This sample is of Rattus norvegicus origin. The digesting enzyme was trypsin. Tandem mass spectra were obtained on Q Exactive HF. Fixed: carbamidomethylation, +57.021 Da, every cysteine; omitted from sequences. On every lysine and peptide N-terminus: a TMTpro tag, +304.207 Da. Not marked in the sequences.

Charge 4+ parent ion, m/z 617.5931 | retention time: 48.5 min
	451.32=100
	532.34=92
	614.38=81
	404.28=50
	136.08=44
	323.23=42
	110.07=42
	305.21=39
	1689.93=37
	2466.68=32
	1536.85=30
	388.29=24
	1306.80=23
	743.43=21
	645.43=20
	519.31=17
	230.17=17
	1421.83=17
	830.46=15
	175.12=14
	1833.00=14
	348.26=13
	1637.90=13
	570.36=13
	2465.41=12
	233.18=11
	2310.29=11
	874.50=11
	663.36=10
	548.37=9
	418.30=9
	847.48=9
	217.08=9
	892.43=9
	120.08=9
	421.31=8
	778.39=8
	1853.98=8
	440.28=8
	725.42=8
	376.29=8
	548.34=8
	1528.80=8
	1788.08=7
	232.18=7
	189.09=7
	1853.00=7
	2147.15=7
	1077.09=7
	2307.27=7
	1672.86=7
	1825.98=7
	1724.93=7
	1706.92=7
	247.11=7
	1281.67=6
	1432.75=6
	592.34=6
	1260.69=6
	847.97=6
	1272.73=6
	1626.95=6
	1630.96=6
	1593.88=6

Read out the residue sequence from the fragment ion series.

A precursor at m/z 617.5931 with charge 4+ means a neutral mass of 2466.343 Da.

The y series is read from the C-terminus and starts from water plus a proton (19.018):
y1 451.32: +432.30 = K(+304.21)
y2 614.38: +163.06 = Y
y3 743.43: +129.05 = E
y4 830.46: +87.03 = S
From the last y ion up to MH+: 1636.89 = residues left unassigned

b ions read from the N-terminal end; the starting point is a proton (1.007):
b1 404.28: +403.27 = V with the terminal +304.21
b2 532.34: +128.06 = Q
b3 645.43: +113.09 = L/I
b5 874.50: +229.07 = maybe D + N; order not shown
b6 1306.80: +432.30 = K(+304.21)
b7 1421.83: +115.03 = D
b8 1536.85: +115.02 = D
b9 1637.90: +101.05 = T
b10 1724.93: +87.03 = S
b11 1853.98: +129.05 = E
Remainder from the last b ion to MH+ minus water: 595.36 = maybe K(+304.21) + Y; order not shown

The steps fix VQL[229.07 Da]KDDTSEYK, where a mass stands for residues that they leave open. Read L as L or I.

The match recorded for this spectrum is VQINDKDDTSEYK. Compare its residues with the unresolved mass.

229.07 = ND (calculated 229.070)
Peptide mass: 2466.342 Da (calculated).

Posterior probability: 99%
Identified fragments:
136.08 → Imm-Y
189.09 → internal-TS
217.08 → internal-DT
305.21 → whole tag
376.29 → a1
404.28 → b1
451.32 → y1
532.34 → b2
548.34 → internal-DK
614.38 → y2
645.43 → b3
663.36 → internal-DKD
725.42 → y3-H2O
743.43 → y3
778.39 → internal-DKDD
830.46 → y4
874.50 → b5
1306.80 → b6
1421.83 → b7
1536.85 → b8
1637.90 → b9
1706.92 → b10-H2O
1724.93 → b10
1825.98 → a11
1853.98 → b11